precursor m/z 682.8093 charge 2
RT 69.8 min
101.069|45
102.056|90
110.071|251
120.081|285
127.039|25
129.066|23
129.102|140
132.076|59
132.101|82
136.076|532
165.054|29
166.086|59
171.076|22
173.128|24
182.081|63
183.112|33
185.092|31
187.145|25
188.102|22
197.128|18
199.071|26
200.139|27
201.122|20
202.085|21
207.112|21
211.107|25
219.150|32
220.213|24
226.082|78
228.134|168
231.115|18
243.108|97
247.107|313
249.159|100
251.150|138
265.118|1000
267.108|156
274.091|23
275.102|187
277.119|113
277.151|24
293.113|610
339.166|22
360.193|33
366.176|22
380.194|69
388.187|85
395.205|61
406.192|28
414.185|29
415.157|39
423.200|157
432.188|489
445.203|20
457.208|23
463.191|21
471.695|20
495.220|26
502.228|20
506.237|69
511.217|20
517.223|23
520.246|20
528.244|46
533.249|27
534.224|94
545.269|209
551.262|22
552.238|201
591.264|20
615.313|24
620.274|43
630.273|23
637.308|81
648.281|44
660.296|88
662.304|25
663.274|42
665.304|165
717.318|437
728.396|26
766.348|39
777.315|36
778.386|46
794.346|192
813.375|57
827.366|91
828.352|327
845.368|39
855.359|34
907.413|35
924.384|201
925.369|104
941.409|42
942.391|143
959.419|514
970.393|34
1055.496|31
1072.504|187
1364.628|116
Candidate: EYINQGDLHEF (0.99)
Mods: none
Formula: C61H85N15O21
Precursor error: -0.3 ppm
Bonds covered: 8 of 10
Source protein: Inactive tyrosine-protein kinase transmembrane receptor ROR1 (ROR1, Q01973)
Residues: 553-563
Annotation: [(166.086, "y(1)"), (432.188, "y(3)"), (545.269, "y(4)"), (660.296, "y(5)"), (717.318, "y(6)"), (845.368, "y(7)"), (423.200, "y(7)^2"), (959.419, "y(8)"), (1072.504, "y(9)"), (293.113, "b(2)"), (406.192, "b(3)"), (520.246, "b(4)"), (277.119, "y(2)-H2O"), (827.366, "y(7)-H2O"), (828.352, "y(7)-NH3"), (941.409, "y(8)-H2O"), (942.391, "y(8)-NH3"), (471.695, "y(8)-NH3^2"), (528.244, "y(9)-NH3^2"), (275.102, "b(2)-H2O"), (388.187, "b(3)-H2O"), (502.228, "b(4)-H2O"), (591.264, "b(10)-H2O^2"), (102.056, "a(1)"), (265.118, "a(2)"), (200.139, "int. IN-CO"), (228.134, "int. IN"), (243.108, "int. NQ"), (251.150, "int. LH"), (267.108, "int. HE"), (366.176, "int. DLH"), (380.194, "int. LHE"), (415.157, "int. NQGD"), (495.220, "int. DLHE"), (110.071, "immonium H"), (120.081, "immonium F"), (136.076, "immonium Y")]

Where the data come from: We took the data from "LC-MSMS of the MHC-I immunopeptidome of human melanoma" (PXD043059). The sample was sourced from Homo sapiens. Experimental condition: extract: MHC class I immunoprecipitated peptides. A protease was not used on the sample before the peptides were measured. The experiment used orbitrap as its mass spectrometer.